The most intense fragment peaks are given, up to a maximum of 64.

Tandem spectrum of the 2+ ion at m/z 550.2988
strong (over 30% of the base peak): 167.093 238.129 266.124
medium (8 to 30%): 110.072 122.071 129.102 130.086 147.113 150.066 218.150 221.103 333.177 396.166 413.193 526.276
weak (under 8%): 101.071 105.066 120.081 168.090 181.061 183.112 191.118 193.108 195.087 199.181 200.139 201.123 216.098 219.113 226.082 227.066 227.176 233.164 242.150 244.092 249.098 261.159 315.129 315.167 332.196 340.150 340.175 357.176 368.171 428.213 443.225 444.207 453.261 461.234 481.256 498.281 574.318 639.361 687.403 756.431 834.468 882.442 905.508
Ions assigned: 101.071 immonium Q, 110.072 immonium H, 120.081 immonium F, 129.102 y1-H2O, 130.086 y1-NH3, 147.113 y1, 167.093 a1, 191.118 AF-CO internal, 195.087 b1, 199.181 IL-CO internal, 200.139 y2-H2O, 201.123 y2-NH3, 216.098 QD-CO internal, 218.150 y2, 219.113 AF internal, 227.176 IL internal, 233.164 FI-CO internal, 238.129 a2, 242.150 LQ internal, 244.092 QD internal, 261.159 FI internal, 266.124 b2, 315.129 QDA internal, 315.167 y3-H2O, 332.196 AFI internal, 333.177 y3, 357.176 LQD internal, 413.193 b3, 428.213 LQDA internal, 443.225 y4-H2O, 444.207 y4-NH3, 453.261 y8++, 461.234 y4, 498.281 a4, 526.276 b4, 574.318 y5, 639.361 b5, 687.403 y6, 834.468 y7, 882.442 b7, 905.508 y8
Top candidate: (+57.02)-HAFILQDAK (prob. 0.75); alternatively H(+57.02)AFILQDAK (prob. 0.15)
The peaks do not settle the modification site.
Precursor neutral mass: 1098.583 Da

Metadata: The sample derives from Mus musculus. The sample: strain: CD1; material: plasma; extract: heparin-bound fraction; health: normal pancreas. The proteins were cleaved with trypsin. Measured on Q Exactive.